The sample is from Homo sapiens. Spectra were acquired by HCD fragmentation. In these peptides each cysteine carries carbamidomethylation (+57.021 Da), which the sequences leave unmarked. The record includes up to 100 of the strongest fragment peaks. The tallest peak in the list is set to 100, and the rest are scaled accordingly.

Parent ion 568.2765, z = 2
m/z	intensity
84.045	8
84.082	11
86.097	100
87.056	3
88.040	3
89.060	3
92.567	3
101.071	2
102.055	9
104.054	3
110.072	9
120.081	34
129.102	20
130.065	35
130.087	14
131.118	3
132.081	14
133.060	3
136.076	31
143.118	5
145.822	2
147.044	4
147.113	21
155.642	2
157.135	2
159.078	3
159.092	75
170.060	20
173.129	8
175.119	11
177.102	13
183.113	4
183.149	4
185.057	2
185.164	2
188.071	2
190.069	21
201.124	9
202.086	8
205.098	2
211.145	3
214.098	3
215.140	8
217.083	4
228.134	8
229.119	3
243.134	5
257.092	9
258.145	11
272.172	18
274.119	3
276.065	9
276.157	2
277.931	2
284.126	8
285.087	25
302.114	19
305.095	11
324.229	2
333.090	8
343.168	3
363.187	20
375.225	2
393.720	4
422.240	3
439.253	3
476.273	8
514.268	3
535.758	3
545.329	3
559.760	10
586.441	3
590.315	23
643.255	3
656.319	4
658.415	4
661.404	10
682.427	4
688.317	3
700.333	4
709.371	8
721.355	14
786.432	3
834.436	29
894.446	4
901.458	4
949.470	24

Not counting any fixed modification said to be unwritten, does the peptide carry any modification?
None to report.

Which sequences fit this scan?
WDLMNLSEK
Reliability: 0.99

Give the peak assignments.
immonium E-18	84.045
immonium K-17	84.082
immonium L/I	86.097
immonium N	87.056
immonium D	88.040
immonium E	102.055
immonium M	104.054
y1-18	129.102
y1-17	130.087
y1	147.113
immonium W	159.092
LS-28 internal	173.129
LS-18 internal	183.113
LS internal	201.124
SE internal	217.083
NL internal	228.134
DL internal	229.119
y2-18	258.145
a2	274.119
y2	276.157
b2	302.114
y3	363.187
y4	476.273
precursor-17^2	559.760
y5	590.315
b5-17	643.255
y6	721.355
y7	834.436
y8	949.470